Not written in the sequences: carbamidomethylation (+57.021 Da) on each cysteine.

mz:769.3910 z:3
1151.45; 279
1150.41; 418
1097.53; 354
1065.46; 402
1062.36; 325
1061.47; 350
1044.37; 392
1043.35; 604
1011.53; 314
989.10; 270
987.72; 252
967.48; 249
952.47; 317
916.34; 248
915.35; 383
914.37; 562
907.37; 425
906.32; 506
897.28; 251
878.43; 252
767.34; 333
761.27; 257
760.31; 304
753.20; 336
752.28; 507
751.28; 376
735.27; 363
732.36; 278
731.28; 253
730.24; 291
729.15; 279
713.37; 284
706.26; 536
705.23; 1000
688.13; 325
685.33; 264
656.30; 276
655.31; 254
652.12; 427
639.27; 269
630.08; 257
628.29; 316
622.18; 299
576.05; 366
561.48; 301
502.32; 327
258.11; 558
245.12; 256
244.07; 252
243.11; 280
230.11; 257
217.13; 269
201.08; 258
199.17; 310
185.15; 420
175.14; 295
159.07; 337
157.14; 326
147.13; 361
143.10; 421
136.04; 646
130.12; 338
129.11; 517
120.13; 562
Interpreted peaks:
y1 +K	147.13
y6	767.34
y7 +F	914.37
y8 +E	1043.35
y15^2	952.47
y16^2 +A	987.72
y17^2 +M[Oxidation]	1061.47
y18^2 +A	1097.53
b2 +IA	185.15
b8	906.32
b9^2 +P	502.32
b10 +F	1150.41
b10^2	576.05
b15^2	878.43
y7-NH3	897.28
y10^2 or y5	652.12
Imm-F	120.13
Imm-Y	136.04
y7 M+1	915.35
y8 M+1	1044.37
b10 M+1	1151.45
Call: IAM[Oxidation]ASRPYPFIEFDTYIQK [0.99]
Modified residues: oxidation on M3 | Chemical formula: C108H160N24O30S | Explained intensity: 37% | Backbone bonds with an ion: 12 of 18 | Protein match: Vesicle-trafficking protein SEC22b (A0A913XLC9) | Location: 103-121 | Measured neutral mass: 2305.151 Da

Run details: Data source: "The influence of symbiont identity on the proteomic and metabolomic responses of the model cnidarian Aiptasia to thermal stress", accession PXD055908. The biological source of the sample is Exaiptasia diaphana. The study asks how the identity of the dinoflagellate symbiont (native Breviolum minutum versus non-native Symbiodinium microadriaticum or Durusdinium trenchii) shapes the host proteome and metabolome response of the anemone Aiptasia to heat stress. Inoculated anemones were kept at control temperature or ramped to 32 °C, with 5 replicate jars per symbiont and temperature, and the host fraction was analysed. Sample conditions: material: host tissue fraction (symbionts removed). Digest: trypsin. Instrument: Orbitrap Fusion Lumos (fragmentation by HCD). Fragment m/z values are accurate only to about 0.5.